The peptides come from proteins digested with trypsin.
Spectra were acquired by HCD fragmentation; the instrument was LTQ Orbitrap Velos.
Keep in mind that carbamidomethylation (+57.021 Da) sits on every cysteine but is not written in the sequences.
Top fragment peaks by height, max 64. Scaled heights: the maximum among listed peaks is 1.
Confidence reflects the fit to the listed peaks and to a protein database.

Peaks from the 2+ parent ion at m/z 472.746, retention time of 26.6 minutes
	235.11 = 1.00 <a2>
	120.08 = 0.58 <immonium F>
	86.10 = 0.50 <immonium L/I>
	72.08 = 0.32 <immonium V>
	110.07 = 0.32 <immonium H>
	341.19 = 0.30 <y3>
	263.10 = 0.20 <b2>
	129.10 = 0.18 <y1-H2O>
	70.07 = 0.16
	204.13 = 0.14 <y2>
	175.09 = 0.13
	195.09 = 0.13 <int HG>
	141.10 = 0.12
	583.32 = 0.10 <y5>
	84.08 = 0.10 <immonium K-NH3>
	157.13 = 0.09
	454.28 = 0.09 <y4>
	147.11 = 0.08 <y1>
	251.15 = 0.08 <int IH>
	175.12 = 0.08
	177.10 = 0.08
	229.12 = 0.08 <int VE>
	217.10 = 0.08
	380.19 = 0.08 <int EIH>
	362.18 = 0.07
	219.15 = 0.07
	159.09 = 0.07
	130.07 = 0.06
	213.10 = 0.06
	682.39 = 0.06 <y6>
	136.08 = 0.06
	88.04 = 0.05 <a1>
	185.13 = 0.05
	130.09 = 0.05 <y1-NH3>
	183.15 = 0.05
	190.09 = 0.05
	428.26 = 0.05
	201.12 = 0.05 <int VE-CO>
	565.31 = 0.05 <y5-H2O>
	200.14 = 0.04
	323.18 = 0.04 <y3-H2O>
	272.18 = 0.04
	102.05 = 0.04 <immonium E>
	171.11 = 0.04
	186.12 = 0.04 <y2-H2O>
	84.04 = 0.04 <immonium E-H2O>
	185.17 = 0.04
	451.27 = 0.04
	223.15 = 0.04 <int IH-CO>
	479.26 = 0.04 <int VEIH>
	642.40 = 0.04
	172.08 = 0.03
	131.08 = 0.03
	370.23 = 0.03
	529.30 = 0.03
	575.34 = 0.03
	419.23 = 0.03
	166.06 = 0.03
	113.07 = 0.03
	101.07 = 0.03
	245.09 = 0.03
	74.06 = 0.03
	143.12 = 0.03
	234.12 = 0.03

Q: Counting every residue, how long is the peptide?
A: It contains 8 residues.

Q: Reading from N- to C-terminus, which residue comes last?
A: K, that is, lysine.

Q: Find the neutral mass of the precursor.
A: The expression (m/z − 1.00728) × 2 evaluates to 943.477 Da.

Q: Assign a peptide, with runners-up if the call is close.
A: {"DFVEIHGK": "very high"}

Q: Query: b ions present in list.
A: b2.

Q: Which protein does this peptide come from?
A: Alpha-crystallin A chain (Cryaa, P24622), residues 115 to 122.